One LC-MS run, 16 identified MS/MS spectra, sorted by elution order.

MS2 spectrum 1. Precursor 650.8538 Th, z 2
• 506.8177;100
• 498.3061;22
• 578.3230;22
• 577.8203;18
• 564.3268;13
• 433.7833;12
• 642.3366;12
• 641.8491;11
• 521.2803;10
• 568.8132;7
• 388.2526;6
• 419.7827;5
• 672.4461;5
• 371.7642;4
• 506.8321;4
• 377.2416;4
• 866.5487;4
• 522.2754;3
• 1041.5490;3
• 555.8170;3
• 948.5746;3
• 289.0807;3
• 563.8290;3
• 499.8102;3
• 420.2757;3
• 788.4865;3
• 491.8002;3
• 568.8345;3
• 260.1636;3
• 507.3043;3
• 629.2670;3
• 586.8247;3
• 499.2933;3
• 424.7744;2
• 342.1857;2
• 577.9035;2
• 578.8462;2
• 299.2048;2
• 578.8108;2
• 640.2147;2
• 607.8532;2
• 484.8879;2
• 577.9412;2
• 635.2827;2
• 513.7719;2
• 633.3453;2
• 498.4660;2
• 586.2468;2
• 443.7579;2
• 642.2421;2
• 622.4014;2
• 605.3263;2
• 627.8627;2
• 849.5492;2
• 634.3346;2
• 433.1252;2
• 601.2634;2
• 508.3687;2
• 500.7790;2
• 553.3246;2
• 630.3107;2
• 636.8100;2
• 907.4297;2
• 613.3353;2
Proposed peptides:
- (+42.01)-MDPKDRKKIQ	fairly high
Modified residues: acetylation on the N-terminus
Chemical formula: C55H97N17O17S
Cleavages seen: 6 of 9
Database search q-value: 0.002
Fragment annotation:
260.1636	y2
388.2526	y3
672.4461	y5
506.8177	y8++
564.3268	y9++
289.0807	b2
629.2670	b5
1041.5490	b8
521.2803	b8++
577.8203	b9++
498.3061	y8-NH3++
555.8170	y9-NH3++
568.8132	b9-H2O++
601.2634	a5
641.8491	precursor-H2O++
642.3366	precursor-NH3++
578.3230	b9++ 13C

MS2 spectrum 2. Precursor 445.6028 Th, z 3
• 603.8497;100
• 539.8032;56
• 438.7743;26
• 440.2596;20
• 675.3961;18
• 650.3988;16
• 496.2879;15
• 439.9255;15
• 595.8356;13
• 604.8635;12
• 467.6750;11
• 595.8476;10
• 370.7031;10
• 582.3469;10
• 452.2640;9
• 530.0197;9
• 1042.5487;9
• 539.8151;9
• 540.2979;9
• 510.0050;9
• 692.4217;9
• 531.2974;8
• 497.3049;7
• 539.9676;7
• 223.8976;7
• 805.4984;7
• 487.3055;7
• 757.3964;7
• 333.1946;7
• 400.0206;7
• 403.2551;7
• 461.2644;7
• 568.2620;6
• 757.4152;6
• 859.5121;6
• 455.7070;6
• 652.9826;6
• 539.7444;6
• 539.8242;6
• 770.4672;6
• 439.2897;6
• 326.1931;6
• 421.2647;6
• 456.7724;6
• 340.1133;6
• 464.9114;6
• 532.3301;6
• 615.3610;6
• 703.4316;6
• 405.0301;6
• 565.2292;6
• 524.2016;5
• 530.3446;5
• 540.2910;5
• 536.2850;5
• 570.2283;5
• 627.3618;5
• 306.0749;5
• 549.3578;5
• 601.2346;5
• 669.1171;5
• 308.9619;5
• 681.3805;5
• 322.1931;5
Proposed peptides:
- KKSDALTLRFR	high
Modified residues: none
Chemical formula: C59H103N19O16
Cleavages seen: 6 of 10
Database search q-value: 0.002
Fragment annotation:
692.4217	y5
805.4984	y6
403.2551	y6++
438.7743	y7++
496.2879	y8++
539.8032	y9++
603.8497	y10++
461.2644	y3-NH3
675.3961	y5-NH3
859.5121	y7-NH3
439.9255	precursor-NH3+++
440.2596	precursor-NH3+++ 13C

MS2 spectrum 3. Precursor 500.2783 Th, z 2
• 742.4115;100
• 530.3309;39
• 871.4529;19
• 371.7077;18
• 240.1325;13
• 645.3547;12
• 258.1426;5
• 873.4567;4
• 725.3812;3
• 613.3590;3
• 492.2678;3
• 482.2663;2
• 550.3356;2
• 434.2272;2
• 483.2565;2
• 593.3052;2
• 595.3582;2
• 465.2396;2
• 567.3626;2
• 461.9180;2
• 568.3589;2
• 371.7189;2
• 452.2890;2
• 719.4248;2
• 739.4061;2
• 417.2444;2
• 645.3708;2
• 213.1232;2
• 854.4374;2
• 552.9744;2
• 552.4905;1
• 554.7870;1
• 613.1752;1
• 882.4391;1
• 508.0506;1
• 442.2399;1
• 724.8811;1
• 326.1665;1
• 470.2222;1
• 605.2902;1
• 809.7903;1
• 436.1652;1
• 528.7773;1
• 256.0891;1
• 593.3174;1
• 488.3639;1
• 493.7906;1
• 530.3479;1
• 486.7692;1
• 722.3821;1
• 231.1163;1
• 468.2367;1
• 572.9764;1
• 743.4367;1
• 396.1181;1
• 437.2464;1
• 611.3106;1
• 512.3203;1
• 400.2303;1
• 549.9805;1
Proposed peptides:
- KEPDLRLE	high
Modified residues: none
Chemical formula: C43H74N12O15
Cleavages seen: 6 of 7
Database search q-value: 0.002
Fragment annotation:
417.2444	y3
530.3309	y4
645.3547	y5
742.4115	y6
371.7077	y6++
871.4529	y7
258.1426	b2
470.2222	b4
739.4061	b6
512.3203	y4-H2O
725.3812	y6-NH3
240.1325	b2-H2O
722.3821	b6-NH3
595.3582	PDLRL internal

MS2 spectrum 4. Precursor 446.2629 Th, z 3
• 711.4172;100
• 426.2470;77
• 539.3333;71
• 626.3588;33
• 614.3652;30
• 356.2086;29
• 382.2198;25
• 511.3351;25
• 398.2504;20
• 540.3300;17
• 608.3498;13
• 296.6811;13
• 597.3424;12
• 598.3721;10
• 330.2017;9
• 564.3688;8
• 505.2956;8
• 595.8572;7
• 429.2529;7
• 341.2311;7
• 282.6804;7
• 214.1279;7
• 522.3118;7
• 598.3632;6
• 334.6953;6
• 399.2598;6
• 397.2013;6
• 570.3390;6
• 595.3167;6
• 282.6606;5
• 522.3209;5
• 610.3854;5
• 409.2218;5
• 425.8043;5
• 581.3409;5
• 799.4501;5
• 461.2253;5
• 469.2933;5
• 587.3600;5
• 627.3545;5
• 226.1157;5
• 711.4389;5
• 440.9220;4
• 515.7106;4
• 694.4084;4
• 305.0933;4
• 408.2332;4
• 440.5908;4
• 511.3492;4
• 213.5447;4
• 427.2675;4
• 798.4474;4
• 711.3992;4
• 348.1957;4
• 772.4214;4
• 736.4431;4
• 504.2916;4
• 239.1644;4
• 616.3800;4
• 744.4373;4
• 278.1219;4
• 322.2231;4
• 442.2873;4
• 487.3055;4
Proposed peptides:
- RTPALSPQRPLT	fairly high
Modified residues: none
Chemical formula: C58H101N19O17
Cleavages seen: 5 of 11
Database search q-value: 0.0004
Fragment annotation:
330.2017	y3
614.3652	y5
711.4172	y6
356.2086	y6++
798.4474	y7
426.2470	b4
539.3333	b5
626.3588	b6
504.2916	b9++
597.3424	y5-NH3
408.2332	b4-H2O
409.2218	b4-NH3
522.3118	b5-NH3
608.3498	b6-H2O
398.2504	a4
511.3351	a5
598.3721	a6
440.5908	precursor-NH3+++
382.2198	PQR internal
440.9220	precursor-NH3+++ 13C

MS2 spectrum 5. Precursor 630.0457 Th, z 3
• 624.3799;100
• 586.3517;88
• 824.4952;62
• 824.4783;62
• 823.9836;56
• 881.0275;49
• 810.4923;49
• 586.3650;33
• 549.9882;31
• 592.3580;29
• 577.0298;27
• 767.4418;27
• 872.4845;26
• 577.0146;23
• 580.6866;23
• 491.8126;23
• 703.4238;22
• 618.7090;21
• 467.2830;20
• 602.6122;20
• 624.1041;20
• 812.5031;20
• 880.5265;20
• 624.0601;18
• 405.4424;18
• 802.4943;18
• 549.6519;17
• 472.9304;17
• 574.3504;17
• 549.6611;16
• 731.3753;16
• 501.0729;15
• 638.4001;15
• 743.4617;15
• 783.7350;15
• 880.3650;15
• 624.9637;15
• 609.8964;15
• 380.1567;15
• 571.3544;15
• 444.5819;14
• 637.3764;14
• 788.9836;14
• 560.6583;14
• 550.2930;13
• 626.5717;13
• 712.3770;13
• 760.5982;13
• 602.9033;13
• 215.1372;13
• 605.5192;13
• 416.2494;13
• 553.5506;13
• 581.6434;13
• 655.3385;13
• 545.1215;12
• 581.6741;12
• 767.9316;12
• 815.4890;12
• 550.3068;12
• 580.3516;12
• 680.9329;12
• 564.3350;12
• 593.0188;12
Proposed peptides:
- KILEEKKLSRLPPSHL	fairly high
Modified residues: none
Chemical formula: C86H150N24O23
Cleavages seen: 8 of 15
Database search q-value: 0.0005
Fragment annotation:
550.2930	y5
574.3504	y10++
638.4001	y11++
767.4418	y13++
823.9836	y14++
549.6611	y14+++
880.5265	y15++
491.8126	b8++
810.4923	b14++
467.2830	b4-NH3
624.3799	precursor-NH3+++
824.4783	y14++ 13C

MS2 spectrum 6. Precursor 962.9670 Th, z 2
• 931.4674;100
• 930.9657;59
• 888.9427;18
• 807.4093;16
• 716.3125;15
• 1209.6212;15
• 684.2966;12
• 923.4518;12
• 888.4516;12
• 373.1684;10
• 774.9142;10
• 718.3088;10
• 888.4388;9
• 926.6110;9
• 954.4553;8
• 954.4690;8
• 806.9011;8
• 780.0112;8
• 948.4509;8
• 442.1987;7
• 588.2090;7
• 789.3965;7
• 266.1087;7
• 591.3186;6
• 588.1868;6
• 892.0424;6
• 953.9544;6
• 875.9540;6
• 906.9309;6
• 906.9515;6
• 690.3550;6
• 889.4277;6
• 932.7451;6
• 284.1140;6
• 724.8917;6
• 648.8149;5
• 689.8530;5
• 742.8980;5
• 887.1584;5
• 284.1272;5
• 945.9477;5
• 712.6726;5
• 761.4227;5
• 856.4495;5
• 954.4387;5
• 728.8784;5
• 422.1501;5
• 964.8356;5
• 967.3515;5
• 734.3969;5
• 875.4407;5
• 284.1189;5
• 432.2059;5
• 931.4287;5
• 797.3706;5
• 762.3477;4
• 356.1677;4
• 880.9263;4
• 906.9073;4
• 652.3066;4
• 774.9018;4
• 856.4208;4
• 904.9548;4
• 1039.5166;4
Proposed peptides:
- (+42.01)-ATSASSHLNKGIKQM(+15.99)YM	high
Modified residues: acetylation on the N-terminus and oxidation on M15
Chemical formula: C81H133N23O27S2
Cleavages seen: 9 of 16
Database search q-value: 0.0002
Fragment annotation:
588.2090	y4
716.3125	y5
689.8530	y11++
373.1684	b4
684.2966	b7
797.3706	b8
1039.5166	b10
1209.6212	b12
806.9011	b15++
888.4388	b16++
652.3066	y5-CH4SO
284.1272	b3-H2O
442.1987	b5-H2O
724.8917	b14-NH3++
930.9657	precursor-CH4SO++
953.9544	precursor-H2O++
954.4553	precursor-NH3++
690.3550	y11++ 13C
888.9427	b16++ 13C
931.4674	precursor-CH4SO++ 13C

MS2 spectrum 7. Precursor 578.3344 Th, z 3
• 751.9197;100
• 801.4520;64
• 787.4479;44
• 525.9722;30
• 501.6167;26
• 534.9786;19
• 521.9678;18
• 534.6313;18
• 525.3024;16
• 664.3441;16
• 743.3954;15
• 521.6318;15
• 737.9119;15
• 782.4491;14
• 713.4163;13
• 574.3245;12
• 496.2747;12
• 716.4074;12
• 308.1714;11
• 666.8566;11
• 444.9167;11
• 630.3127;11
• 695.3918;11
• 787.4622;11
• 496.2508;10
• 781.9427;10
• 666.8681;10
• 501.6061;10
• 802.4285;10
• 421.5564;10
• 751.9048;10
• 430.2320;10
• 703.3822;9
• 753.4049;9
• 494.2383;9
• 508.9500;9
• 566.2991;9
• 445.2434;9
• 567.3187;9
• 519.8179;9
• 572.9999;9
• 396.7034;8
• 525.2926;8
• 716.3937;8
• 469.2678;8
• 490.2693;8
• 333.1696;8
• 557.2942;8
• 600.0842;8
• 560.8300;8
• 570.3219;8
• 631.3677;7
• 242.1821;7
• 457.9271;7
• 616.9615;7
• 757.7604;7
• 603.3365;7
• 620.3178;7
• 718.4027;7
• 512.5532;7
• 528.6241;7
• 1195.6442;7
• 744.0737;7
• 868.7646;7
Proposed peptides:
- GIHEQVQKARLQGGVL	high
Modified residues: none
Chemical formula: C75H129N25O22
Cleavages seen: 8 of 15
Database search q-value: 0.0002
Fragment annotation:
713.4163	y13++
781.9427	y14++
521.6318	y14+++
308.1714	b3
664.3441	b6
396.7034	b7++
496.2747	b9++
574.3245	b10++
751.9197	b14++
801.4520	b15++
743.3954	b14-NH3++
494.2383	HEQV internal
521.9678	y14+++ 13C
782.4491	y14++ 13C

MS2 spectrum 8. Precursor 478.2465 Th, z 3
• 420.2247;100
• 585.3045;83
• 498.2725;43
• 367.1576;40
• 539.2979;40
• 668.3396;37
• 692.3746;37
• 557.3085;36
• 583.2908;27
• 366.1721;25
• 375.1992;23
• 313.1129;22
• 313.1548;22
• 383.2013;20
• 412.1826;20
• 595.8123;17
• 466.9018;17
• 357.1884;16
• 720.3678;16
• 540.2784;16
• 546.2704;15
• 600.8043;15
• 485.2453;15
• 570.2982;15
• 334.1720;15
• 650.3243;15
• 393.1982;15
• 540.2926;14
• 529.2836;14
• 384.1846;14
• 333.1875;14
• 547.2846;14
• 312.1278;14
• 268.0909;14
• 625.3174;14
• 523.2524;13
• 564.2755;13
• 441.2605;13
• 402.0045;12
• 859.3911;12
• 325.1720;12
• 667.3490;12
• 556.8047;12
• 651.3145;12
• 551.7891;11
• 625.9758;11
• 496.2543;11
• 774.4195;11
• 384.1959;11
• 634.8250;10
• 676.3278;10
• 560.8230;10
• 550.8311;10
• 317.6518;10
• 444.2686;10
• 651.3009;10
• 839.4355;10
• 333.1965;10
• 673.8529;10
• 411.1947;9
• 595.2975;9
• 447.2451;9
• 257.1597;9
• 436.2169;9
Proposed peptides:
- QNSVKQYSGKFF	fairly high
Modified residues: none
Chemical formula: C66H97N17O19
Cleavages seen: 5 of 11
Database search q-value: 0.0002
Fragment annotation:
313.1548	y2
498.2725	y4
585.3045	y5
595.8123	y10++
557.3085	b5
366.1721	y6-NH3++
859.3911	y7-NH3
312.1278	b3-H2O
313.1129	b3-NH3
411.1947	b4-H2O
412.1826	b4-NH3
539.2979	b5-H2O
540.2784	b5-NH3
667.3490	b6-H2O
668.3396	b6-NH3
551.7891	b10-H2O++
625.3174	b11-H2O++
420.2247	KQY internal
436.2169	YSGK internal

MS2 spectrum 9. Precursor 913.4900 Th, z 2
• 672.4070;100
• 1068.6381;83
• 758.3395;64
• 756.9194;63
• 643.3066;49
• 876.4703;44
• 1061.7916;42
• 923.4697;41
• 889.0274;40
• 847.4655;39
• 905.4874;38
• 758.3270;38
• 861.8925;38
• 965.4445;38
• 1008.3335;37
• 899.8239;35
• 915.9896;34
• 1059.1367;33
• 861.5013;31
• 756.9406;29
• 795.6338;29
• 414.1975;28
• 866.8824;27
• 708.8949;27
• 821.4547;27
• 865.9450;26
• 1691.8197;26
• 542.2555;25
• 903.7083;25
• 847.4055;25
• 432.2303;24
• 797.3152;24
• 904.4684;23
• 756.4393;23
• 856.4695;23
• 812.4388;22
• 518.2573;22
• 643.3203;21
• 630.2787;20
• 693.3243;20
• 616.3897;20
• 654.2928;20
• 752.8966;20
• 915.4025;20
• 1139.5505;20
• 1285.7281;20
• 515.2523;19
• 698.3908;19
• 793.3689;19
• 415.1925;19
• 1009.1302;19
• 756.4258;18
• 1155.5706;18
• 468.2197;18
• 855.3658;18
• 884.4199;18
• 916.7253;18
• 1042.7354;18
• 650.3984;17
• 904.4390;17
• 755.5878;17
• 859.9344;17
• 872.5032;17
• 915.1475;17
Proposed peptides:
- DAQVQTDPVSIGPVGKSK	fairly high
Modified residues: none
Chemical formula: C78H132N22O28
Cleavages seen: 7 of 17
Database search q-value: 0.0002
Fragment annotation:
672.4070	y7
872.5032	y9
1068.6381	y11
756.4258	y15++
414.1975	b4
542.2555	b5
643.3066	b6
758.3270	b7
698.3908	y14-NH3++
847.4655	y17-NH3++
904.4684	precursor-H2O++

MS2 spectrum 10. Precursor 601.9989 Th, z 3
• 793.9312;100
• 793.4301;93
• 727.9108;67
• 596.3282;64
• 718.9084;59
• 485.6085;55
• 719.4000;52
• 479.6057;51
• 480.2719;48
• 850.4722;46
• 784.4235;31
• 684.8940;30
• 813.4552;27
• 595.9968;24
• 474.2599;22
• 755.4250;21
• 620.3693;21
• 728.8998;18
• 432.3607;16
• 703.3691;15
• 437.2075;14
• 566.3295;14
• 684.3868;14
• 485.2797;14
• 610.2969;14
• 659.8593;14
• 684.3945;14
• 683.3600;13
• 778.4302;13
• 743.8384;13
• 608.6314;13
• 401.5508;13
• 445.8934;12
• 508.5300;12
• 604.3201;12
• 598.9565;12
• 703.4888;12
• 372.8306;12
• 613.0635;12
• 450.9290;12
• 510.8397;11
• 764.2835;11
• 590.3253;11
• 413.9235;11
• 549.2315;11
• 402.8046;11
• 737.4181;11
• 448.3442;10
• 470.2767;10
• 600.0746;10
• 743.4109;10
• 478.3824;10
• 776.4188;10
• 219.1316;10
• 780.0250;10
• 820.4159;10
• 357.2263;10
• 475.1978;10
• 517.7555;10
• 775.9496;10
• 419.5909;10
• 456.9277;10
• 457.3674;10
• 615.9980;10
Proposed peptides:
- VTRQSLQKAVQQSMLS	fairly high
Modified residues: none
Chemical formula: C75H134N24O25S
Cleavages seen: 7 of 15
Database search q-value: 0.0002
Fragment annotation:
219.1316	y2
437.2075	y4
357.2263	b3
485.2797	b4
813.4552	b7
620.3693	b11++
684.3945	b12++
727.9108	b13++
793.4301	b14++
793.9312	y14-NH3++
718.9084	b13-H2O++
719.4000	b13-NH3++
784.4235	b14-H2O++
595.9968	precursor-H2O+++
596.3282	precursor-NH3+++
475.1978	QQSM internal

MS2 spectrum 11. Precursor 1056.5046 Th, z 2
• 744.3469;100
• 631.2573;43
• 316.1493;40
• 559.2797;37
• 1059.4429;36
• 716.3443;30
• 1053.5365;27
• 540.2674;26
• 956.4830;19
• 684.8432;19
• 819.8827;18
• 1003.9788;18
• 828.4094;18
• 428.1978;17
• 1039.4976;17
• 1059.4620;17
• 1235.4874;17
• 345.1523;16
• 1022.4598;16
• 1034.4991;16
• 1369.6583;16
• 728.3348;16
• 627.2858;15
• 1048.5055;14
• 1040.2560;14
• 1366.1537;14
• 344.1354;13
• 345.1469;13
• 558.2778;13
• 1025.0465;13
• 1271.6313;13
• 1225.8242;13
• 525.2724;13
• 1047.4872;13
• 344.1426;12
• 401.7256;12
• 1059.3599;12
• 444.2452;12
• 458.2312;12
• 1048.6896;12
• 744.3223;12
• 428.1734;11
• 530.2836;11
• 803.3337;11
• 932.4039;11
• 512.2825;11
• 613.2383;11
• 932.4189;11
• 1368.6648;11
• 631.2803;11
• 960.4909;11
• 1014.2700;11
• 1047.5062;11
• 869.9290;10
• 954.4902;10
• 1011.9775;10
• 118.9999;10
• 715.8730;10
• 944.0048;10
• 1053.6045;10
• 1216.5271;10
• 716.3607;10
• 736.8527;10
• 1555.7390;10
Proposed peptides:
- IDDITGEPLVQQEDDKPEA	high
Modified residues: none
Chemical formula: C89H142N22O37
Cleavages seen: 11 of 18
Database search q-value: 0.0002
Fragment annotation:
316.1493	y3
444.2452	y4
559.2797	y5
803.3337	y7
1059.4620	y9
1271.6313	y11
1368.6648	y12
684.8432	y12++
344.1426	b3
558.2778	b5
744.3469	b7
954.4902	b9
1053.5365	b10
1011.9775	b18++
819.8827	y15-NH3++
540.2674	b5-H2O
530.2836	a5
716.3443	a7
1047.5062	precursor-H2O++
1369.6583	y12 13C

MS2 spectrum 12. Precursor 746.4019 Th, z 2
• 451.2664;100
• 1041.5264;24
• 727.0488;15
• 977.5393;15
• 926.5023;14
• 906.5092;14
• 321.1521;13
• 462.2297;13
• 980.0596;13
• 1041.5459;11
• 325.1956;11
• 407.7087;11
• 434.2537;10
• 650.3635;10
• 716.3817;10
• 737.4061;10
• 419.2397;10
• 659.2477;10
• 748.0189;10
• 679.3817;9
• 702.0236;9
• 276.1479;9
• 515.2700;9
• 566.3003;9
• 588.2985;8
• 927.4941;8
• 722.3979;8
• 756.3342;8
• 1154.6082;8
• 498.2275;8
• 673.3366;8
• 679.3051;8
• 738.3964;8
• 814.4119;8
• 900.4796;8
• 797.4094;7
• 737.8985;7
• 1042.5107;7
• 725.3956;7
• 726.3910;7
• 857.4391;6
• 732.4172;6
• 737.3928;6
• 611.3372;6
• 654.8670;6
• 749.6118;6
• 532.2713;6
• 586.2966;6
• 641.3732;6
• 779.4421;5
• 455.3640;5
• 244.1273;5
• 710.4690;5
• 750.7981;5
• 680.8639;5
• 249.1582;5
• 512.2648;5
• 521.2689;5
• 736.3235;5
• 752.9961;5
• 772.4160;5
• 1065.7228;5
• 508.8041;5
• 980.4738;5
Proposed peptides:
- (+42.01)-AASSRAQVLDLYR	high
Modified residues: acetylation on the N-terminus
Chemical formula: C64H106N20O21
Cleavages seen: 6 of 12
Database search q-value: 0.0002
Fragment annotation:
451.2664	y3
566.3003	y4
679.3817	y5
906.5092	y7
977.5393	y8
586.2966	b6
926.5023	b9
1041.5264	b10
521.2689	b10++
1154.6082	b11
321.1521	y2-NH3
680.8639	y12-H2O++
498.2275	b5-NH3
512.2648	b10-H2O++
244.1273	a3
737.3928	precursor-H2O++
737.8985	precursor-NH3++
738.3964	precursor-NH3++ 13C

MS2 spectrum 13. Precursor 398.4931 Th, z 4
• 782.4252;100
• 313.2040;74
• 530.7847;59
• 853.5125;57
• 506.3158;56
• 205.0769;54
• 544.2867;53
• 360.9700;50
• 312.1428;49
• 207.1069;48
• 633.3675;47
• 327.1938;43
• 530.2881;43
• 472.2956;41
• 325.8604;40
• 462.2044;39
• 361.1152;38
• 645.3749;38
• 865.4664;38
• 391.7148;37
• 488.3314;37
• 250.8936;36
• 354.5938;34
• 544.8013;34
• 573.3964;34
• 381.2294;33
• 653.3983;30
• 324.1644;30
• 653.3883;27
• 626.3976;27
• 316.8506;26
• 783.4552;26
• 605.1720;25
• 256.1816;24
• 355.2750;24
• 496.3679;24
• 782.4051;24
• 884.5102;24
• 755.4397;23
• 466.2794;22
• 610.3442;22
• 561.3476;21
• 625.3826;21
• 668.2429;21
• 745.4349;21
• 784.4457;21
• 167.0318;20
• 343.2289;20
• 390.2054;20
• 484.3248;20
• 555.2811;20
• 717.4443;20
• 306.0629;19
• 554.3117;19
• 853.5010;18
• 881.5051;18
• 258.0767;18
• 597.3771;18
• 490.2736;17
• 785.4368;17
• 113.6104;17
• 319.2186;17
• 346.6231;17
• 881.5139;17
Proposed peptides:
- HRVLFEVHSLKLL	fairly high
Modified residues: none
Chemical formula: C75H123N21O17
Cleavages seen: 5 of 12
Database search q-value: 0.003
Fragment annotation:
573.3964	y5
506.3158	b4
653.3883	b5
327.1938	b5++
782.4252	b6
391.7148	b6++
881.5051	b7
544.2867	b9-H2O++
853.5010	a7

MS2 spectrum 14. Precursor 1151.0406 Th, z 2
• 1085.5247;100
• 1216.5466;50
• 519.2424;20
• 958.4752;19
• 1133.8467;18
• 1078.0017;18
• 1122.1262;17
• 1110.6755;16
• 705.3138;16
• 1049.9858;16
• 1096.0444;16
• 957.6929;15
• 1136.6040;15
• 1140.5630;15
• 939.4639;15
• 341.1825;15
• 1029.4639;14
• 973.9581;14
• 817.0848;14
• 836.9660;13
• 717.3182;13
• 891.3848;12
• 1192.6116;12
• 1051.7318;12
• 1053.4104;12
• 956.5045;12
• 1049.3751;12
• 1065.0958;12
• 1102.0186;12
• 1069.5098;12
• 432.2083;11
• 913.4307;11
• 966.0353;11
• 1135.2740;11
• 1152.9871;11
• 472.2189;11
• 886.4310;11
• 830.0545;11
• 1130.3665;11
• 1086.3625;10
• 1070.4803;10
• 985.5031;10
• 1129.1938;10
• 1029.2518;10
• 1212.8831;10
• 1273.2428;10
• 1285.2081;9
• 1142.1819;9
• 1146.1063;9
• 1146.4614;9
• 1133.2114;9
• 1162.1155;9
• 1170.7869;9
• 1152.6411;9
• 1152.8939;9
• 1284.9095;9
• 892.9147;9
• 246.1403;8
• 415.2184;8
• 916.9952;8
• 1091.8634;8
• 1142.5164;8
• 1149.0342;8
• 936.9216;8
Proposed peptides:
- TAPAPEFTAAQPEVADWSEGVQ	fairly high
Modified residues: none
Chemical formula: C102H149N25O36
Cleavages seen: 7 of 21
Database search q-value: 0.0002
Fragment annotation:
432.2083	y4
519.2424	y5
705.3138	y6
891.3848	y8
1216.5466	y11
341.1825	b4
886.4310	b9
1085.5247	b11
939.4639	b10-H2O
1142.5164	precursor-NH3++
472.2189	VADW internal

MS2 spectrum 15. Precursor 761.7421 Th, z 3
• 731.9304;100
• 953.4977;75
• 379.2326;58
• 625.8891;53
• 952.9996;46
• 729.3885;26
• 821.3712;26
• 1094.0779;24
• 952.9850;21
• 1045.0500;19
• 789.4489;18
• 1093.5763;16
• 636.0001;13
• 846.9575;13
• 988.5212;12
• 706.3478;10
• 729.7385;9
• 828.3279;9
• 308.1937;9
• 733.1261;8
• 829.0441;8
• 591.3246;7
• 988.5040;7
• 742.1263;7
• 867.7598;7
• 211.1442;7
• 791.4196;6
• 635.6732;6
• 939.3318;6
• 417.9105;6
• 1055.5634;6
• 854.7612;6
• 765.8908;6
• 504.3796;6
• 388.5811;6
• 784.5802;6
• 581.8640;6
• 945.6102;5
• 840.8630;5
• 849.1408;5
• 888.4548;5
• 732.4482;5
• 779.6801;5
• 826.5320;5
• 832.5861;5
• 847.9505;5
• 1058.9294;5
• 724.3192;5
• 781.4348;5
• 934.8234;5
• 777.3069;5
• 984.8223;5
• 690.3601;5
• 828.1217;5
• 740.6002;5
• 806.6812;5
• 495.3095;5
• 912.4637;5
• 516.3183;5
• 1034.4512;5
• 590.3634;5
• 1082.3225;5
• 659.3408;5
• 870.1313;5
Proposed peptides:
- PPLAPDDDPDAPAAQLARALLR	fairly high
Modified residues: none
Chemical formula: C100H163N29O32
Cleavages seen: 9 of 21
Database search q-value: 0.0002
Fragment annotation:
590.3634	y11++
625.8891	y12++
731.9304	y14++
789.4489	y15++
846.9575	y16++
952.9996	y18++
988.5212	y19++
1045.0500	y20++
1093.5763	y21++
729.3885	y21+++
308.1937	b3
379.2326	b4
591.3246	b6
706.3478	b7
821.3712	b8
581.8640	y11-NH3++
211.1442	PL internal
953.4977	y18++ 13C
1094.0779	y21++ 13C

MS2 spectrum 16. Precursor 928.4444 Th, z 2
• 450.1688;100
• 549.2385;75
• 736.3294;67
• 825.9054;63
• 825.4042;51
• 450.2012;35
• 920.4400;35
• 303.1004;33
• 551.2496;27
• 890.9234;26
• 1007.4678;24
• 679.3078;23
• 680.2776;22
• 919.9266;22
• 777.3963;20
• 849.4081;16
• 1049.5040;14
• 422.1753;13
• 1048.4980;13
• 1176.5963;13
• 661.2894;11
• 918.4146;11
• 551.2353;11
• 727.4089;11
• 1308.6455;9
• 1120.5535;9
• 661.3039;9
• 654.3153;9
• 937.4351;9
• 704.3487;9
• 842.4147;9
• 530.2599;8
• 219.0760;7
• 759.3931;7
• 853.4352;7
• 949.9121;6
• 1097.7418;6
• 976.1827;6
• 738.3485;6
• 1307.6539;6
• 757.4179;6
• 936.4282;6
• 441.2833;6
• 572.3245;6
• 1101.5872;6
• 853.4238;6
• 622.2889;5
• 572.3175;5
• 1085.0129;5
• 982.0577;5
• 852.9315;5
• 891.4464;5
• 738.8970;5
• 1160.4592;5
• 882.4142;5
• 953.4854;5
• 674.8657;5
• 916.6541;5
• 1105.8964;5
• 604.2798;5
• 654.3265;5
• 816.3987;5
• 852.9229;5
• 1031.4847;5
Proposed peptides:
- (+42.01)-MEFVMKQALGGATKDMG	high
Modified residues: acetylation on the N-terminus
Chemical formula: C79H130N20O25S3
Cleavages seen: 14 of 16
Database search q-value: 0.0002
Fragment annotation:
450.2012	y4
551.2496	y5
622.2889	y6
679.3078	y7
736.3294	y8
849.4081	y9
1048.4980	y11
1176.5963	y12
1307.6539	y13
654.3265	y13++
777.3963	y15++
303.1004	b2
450.1688	b3
549.2385	b4
680.2776	b5
936.4282	b7
1007.4678	b8
1120.5535	b9
825.4042	b15++
890.9234	b16++
604.2798	y6-H2O
1031.4847	y11-NH3
918.4146	b7-H2O
816.3987	b15-H2O++
882.4142	b16-NH3++
422.1753	a3
919.9266	precursor-NH3++
441.2833	KQAL internal
825.9054	b15++ 13C
1049.5040	y11 13C

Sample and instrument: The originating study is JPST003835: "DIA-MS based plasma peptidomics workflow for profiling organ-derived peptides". Taxonomy: Mus musculus. The study builds a DIA-MS peptidomics workflow for mouse plasma, using organ-derived peptides to make empirical spectral libraries. Peptide extracts from plasma and eleven organs were acquired by DDA and DIA, used to build libraries, and then applied to plasma DIA data. Sample details: material: cerebellum; extract: endogenous peptide extract. The peptides were measured without protease digestion. The instrument used was timsTOF HT.